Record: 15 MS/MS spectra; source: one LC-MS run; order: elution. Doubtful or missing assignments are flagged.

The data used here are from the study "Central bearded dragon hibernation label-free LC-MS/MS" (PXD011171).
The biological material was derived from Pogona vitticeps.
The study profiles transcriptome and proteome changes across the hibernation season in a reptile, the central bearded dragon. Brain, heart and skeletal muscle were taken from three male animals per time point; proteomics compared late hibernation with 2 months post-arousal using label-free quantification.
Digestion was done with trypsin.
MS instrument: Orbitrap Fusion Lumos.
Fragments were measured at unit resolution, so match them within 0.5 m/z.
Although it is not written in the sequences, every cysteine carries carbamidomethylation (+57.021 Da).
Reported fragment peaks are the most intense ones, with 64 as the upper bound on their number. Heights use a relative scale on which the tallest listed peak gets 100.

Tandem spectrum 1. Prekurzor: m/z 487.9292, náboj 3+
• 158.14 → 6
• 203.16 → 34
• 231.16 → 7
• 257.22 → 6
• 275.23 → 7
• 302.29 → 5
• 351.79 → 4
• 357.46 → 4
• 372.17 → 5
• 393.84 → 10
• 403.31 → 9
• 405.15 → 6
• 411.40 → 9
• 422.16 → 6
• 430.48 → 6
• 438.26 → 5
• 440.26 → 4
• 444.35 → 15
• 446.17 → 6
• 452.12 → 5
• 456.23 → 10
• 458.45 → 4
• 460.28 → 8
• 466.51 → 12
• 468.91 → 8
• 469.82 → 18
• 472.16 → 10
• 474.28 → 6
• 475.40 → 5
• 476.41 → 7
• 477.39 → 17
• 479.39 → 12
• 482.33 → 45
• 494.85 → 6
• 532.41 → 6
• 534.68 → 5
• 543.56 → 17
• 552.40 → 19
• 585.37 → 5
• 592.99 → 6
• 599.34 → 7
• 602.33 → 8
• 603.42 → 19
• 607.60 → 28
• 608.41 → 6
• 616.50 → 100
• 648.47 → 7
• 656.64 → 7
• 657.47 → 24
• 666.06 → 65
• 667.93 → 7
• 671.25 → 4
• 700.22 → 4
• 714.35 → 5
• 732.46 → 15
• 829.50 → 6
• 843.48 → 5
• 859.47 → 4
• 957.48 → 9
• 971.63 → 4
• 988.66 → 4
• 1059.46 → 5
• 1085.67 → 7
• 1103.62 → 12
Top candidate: no reliable match

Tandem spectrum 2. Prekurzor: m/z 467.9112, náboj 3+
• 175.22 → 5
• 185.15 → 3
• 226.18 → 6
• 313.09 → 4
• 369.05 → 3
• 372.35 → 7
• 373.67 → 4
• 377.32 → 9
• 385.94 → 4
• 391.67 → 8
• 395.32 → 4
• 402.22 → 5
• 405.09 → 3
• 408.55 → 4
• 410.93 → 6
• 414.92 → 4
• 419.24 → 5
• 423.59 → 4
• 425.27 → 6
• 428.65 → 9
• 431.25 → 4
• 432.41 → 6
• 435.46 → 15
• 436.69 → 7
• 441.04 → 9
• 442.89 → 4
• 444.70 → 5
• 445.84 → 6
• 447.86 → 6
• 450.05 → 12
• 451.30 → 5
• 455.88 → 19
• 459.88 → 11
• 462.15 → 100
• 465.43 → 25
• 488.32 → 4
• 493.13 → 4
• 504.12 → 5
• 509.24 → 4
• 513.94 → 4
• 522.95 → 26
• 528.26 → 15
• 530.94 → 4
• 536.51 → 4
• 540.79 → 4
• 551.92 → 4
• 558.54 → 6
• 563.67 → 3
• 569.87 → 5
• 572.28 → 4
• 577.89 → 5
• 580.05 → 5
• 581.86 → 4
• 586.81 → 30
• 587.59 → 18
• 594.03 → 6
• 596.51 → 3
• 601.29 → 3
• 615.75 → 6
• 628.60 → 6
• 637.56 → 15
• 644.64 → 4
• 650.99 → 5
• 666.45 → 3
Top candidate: no reliable match

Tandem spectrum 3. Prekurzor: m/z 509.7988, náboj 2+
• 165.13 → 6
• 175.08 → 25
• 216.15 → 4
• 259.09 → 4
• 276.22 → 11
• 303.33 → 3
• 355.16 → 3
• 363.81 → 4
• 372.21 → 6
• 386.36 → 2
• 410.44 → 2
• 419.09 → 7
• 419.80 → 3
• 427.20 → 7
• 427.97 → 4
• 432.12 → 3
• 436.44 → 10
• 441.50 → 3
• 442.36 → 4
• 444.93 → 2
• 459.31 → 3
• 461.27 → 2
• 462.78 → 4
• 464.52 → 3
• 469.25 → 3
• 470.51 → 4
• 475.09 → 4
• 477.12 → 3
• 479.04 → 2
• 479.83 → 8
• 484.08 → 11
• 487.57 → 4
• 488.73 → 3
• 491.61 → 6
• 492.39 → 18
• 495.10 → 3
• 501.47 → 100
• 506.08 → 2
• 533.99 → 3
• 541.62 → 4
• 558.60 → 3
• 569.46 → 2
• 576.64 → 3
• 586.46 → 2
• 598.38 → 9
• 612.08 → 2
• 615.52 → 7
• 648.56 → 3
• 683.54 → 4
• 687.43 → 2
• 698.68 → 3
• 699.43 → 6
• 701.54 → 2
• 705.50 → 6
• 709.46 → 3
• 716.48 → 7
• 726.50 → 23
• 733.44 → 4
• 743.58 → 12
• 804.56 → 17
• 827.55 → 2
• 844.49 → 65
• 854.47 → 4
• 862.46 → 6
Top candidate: FQQGVRKR, 95%
Formula: C44H75N17O11
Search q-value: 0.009
Protein's organism: Pogona vitticeps
Fragment matches:
y1	175.08
b2-NH3	259.09
b2	276.22
y2	303.33
y7 2+	436.44
y3-NH3	442.36
y3	459.31
b4	461.27
y5-NH3	598.38
y5	615.52
b6-NH3	699.43
b6	716.48
y6-NH3	726.50
y6	743.58
b7-NH3	827.55
b7	844.49

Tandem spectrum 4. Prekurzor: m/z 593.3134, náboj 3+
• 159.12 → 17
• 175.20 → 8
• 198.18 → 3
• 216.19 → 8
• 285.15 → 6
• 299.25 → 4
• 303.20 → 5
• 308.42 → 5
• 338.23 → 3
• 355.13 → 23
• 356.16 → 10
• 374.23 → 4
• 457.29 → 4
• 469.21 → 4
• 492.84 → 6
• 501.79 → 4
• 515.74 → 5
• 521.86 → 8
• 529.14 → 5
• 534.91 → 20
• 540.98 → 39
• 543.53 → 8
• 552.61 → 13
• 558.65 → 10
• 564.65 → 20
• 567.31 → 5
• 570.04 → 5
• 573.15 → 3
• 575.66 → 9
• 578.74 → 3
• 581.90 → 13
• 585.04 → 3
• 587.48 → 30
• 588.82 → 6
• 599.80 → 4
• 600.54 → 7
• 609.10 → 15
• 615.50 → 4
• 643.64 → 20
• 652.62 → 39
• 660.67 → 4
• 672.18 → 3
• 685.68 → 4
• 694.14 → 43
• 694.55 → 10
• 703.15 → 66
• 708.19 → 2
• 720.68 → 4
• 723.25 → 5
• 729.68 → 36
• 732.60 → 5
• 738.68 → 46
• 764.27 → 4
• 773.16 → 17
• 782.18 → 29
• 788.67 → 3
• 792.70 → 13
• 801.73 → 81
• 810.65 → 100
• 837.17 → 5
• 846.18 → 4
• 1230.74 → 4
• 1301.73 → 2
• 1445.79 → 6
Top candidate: no confident match

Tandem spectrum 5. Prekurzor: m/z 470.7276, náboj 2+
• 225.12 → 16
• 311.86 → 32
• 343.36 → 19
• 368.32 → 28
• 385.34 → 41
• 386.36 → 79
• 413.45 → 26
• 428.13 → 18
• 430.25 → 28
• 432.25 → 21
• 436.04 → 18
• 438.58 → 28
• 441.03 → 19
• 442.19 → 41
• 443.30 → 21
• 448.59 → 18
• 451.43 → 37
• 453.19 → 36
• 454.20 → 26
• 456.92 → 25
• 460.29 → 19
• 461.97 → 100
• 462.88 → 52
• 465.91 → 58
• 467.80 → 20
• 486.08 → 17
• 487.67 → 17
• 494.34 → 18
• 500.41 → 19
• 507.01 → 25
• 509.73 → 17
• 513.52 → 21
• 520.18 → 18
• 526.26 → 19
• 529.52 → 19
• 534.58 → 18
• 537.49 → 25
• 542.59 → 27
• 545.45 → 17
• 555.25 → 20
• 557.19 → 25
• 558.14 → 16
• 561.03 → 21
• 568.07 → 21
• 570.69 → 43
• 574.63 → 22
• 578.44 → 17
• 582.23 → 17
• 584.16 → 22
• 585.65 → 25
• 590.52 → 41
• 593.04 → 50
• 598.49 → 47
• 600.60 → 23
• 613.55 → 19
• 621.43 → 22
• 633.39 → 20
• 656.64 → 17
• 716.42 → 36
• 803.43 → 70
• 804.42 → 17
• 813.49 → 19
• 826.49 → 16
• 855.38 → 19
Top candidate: unassigned

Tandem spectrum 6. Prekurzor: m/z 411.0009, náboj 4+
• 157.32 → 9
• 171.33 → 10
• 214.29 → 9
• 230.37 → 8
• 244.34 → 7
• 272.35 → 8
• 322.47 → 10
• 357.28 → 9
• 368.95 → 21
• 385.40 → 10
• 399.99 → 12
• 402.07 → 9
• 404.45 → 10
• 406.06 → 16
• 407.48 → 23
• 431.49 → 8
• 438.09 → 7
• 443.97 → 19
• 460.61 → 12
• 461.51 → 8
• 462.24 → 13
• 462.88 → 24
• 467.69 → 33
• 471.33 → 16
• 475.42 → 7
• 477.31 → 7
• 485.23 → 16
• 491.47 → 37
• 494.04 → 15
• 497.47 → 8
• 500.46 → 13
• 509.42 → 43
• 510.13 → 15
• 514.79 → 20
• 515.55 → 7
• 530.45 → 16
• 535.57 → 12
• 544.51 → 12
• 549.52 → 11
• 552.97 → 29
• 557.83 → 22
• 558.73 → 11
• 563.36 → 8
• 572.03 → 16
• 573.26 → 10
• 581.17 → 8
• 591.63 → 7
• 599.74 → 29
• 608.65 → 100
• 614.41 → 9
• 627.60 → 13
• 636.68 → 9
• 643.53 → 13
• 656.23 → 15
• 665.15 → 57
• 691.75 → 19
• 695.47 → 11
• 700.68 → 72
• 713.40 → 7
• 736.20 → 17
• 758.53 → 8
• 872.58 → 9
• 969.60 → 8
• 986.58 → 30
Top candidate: unidentified

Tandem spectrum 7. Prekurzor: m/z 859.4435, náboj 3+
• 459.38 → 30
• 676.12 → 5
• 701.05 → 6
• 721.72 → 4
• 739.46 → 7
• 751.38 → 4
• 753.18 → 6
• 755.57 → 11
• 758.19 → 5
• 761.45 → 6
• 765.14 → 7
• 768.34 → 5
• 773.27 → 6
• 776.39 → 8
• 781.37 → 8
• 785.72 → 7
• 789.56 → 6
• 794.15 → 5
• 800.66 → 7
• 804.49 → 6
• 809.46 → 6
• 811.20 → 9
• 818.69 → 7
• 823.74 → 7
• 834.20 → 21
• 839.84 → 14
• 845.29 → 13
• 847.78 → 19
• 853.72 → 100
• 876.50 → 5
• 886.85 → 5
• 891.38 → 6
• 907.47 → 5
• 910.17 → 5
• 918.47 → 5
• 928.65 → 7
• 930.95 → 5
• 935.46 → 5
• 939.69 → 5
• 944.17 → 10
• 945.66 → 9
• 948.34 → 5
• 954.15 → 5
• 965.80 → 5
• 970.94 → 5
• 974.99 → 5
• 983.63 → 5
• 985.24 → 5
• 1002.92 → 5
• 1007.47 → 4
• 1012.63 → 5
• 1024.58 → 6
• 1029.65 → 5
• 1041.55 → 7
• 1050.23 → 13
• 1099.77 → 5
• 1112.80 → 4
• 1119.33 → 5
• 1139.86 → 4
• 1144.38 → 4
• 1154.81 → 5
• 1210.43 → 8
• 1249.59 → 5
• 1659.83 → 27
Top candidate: unknown

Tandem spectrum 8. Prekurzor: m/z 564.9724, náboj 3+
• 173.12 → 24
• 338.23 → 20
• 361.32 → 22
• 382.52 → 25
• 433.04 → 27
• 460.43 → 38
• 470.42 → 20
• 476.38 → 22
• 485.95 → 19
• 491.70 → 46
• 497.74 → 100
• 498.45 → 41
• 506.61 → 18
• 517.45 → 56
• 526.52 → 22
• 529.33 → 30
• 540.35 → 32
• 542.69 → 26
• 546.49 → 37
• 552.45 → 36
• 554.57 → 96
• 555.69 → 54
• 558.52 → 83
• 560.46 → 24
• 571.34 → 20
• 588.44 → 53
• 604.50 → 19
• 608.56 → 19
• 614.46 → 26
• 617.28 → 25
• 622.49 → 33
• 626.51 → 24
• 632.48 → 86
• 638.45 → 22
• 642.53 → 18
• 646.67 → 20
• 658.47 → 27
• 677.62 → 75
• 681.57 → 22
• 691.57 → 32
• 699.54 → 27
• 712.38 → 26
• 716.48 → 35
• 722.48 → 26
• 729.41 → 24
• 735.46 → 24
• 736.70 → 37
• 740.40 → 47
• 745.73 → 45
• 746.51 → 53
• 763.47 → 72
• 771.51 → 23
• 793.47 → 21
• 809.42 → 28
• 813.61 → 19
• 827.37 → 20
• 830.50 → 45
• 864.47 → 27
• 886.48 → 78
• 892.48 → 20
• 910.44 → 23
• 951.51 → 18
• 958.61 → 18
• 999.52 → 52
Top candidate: AFKSSTIQNQQVVSR, 98%
Formula: C72H121N23O24
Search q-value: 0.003
Protein's organism: Pogona vitticeps
Fragment matches:
y3	361.32
y4	460.43
y5	588.44
b11-H2O 2+	608.56
b11 2+	617.28
b6	622.49
y6	716.48
b7	735.46
y7	830.50
y8	958.61

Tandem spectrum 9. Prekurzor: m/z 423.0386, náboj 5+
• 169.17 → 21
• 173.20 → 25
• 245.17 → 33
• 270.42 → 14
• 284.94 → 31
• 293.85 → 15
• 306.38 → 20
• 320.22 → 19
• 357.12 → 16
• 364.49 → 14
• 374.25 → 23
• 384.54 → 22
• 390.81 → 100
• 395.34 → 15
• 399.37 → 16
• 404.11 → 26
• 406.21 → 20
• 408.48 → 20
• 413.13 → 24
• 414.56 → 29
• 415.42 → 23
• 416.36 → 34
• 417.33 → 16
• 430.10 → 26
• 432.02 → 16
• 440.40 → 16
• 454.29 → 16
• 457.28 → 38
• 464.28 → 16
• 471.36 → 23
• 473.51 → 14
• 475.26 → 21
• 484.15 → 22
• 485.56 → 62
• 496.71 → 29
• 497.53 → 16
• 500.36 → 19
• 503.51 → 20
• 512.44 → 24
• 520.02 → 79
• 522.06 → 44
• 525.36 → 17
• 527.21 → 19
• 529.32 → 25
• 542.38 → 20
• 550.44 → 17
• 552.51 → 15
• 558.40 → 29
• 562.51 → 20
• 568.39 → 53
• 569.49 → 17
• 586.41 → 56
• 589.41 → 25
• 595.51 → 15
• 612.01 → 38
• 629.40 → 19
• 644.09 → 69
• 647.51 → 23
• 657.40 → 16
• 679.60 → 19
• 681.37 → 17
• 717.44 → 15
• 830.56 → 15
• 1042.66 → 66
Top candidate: unknown

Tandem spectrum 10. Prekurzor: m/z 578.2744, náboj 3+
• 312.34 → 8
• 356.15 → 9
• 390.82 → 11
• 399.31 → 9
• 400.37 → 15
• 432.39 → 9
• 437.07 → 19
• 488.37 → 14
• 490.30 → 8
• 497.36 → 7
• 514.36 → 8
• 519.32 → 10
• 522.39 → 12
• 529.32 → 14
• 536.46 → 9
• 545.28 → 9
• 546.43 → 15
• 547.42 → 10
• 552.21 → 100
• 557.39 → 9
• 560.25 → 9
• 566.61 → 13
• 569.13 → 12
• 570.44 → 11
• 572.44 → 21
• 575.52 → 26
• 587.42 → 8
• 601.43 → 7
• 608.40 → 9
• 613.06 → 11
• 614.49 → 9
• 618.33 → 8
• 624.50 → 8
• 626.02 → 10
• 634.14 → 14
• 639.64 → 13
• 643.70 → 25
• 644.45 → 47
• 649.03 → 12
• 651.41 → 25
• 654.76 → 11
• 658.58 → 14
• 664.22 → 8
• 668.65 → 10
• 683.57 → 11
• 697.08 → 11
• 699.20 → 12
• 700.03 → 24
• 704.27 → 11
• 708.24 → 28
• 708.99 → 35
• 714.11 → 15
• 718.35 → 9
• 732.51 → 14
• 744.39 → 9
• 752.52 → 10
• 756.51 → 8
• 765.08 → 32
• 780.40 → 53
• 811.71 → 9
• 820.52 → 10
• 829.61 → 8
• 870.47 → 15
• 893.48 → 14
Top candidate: unknown

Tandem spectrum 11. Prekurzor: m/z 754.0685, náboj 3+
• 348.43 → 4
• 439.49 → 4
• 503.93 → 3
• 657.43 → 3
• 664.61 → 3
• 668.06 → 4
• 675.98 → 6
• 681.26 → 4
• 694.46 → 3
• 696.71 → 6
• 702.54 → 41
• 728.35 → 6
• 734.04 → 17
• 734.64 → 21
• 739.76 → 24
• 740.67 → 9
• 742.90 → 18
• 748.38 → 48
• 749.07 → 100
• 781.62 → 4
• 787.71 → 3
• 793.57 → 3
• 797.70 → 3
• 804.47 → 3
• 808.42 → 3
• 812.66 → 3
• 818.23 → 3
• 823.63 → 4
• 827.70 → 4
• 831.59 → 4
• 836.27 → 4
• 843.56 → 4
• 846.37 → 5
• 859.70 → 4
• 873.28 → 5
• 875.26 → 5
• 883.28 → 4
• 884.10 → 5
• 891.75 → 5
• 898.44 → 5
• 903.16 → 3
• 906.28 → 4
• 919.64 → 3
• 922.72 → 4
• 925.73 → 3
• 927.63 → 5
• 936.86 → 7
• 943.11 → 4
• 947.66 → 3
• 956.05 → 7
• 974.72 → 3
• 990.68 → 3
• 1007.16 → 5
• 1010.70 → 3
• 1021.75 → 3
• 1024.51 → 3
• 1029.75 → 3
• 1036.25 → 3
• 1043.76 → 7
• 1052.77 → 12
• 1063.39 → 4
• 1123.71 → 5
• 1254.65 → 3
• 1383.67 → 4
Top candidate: unidentified

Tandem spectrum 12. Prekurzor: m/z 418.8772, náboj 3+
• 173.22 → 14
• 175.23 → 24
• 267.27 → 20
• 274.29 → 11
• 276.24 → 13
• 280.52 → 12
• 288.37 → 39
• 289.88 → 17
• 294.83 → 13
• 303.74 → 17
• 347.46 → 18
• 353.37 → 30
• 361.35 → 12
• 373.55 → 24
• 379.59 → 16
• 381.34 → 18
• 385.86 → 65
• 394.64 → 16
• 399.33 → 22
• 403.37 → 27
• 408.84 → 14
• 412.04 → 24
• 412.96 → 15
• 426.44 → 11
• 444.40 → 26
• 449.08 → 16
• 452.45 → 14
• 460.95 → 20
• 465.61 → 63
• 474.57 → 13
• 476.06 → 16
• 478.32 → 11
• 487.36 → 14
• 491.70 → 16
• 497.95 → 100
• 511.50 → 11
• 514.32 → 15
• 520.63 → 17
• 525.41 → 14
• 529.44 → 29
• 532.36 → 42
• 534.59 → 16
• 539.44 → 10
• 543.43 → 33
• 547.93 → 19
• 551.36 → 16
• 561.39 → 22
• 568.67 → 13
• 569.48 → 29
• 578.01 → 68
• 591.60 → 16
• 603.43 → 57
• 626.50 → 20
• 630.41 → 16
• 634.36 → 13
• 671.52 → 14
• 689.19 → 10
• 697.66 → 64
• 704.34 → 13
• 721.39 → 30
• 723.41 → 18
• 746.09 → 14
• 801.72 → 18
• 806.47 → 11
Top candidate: none found

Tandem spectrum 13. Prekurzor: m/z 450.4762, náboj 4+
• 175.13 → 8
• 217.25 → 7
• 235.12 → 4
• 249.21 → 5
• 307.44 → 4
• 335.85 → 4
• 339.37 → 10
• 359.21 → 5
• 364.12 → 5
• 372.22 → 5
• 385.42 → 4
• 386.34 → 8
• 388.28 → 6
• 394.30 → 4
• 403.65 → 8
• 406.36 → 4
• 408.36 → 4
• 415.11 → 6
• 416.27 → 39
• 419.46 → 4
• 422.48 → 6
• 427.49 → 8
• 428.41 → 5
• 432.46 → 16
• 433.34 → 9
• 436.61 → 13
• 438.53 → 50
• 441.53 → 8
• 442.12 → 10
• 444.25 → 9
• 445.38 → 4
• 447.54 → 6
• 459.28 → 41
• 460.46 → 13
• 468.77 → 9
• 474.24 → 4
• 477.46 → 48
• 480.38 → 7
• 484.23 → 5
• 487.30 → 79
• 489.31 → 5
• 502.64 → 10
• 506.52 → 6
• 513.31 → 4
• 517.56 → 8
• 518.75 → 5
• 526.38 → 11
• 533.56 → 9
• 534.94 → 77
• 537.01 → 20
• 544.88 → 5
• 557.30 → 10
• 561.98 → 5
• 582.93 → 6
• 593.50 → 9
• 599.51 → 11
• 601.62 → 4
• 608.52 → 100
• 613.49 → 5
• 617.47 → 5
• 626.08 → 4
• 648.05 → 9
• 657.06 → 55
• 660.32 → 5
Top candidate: no reliable match

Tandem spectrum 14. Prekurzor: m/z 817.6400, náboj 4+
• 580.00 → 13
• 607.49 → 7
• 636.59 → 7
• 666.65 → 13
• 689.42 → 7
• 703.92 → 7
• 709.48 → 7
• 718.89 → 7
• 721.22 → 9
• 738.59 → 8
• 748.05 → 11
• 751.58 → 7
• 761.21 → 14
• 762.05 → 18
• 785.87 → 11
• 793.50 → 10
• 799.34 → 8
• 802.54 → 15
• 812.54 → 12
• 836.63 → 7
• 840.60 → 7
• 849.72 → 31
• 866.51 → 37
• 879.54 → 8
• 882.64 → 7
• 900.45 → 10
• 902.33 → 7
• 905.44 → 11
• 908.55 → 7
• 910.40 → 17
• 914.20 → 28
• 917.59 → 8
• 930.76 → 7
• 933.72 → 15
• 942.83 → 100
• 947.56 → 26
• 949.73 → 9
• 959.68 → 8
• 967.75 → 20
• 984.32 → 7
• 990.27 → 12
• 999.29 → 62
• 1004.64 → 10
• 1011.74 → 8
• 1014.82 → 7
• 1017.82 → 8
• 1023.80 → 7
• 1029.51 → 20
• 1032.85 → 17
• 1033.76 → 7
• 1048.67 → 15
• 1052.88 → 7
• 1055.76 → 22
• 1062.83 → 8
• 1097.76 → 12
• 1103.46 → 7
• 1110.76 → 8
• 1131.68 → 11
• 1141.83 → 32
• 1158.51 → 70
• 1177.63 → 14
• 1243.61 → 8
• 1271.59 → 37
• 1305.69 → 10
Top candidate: none found

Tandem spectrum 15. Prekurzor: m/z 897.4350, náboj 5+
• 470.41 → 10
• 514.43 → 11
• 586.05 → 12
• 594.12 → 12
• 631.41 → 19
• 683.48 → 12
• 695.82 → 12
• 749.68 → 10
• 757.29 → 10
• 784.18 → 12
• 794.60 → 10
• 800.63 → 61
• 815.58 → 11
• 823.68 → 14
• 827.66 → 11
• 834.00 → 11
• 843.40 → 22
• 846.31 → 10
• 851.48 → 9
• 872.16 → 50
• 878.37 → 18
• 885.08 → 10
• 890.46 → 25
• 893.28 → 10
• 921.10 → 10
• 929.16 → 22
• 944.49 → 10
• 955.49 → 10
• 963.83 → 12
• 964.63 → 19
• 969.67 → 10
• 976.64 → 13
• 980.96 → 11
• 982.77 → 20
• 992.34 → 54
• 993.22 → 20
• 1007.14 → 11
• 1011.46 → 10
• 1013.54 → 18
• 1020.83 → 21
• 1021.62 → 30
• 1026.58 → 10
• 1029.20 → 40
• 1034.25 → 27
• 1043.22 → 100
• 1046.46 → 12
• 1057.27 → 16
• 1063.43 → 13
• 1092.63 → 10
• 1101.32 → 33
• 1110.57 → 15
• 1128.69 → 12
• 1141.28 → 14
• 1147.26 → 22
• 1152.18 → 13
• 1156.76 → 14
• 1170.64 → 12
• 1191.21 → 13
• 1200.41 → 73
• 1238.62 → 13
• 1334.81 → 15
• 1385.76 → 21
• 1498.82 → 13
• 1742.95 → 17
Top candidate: no peptide assigned